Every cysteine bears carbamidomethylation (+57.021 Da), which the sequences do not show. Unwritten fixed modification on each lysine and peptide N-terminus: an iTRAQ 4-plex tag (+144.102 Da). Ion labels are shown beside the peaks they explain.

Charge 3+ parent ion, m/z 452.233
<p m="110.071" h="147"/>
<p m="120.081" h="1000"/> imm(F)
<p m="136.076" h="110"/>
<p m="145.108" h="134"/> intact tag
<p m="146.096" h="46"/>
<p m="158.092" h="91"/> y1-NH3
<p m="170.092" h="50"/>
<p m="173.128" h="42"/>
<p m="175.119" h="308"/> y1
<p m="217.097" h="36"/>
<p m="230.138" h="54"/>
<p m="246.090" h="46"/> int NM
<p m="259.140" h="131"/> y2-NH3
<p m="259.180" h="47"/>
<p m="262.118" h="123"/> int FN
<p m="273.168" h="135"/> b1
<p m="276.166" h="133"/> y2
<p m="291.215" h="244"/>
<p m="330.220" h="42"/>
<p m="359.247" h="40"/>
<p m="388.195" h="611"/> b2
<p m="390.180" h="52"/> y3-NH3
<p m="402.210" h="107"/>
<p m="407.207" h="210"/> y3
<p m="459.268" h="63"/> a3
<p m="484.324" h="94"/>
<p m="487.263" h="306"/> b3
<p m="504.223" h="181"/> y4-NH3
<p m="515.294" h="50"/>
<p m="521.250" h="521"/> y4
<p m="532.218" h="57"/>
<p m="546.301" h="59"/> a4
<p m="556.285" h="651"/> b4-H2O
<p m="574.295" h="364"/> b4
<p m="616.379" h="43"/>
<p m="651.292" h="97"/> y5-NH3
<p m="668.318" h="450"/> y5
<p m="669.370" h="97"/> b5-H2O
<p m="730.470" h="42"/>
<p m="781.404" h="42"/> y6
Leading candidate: QDVSIFNMTR - 99%
Theoretical neutral mass: 1353.6833 Da
Bonds covered: 9 of 9
Protein's organism: Mus musculus

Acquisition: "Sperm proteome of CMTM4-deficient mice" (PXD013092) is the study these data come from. Source organism: Mus musculus. Conditions of this sample: material: sperm; itraq mix: Cmtm4 knockout and wild type. Protease: trypsin. Acquisition instrument: Q Exactive.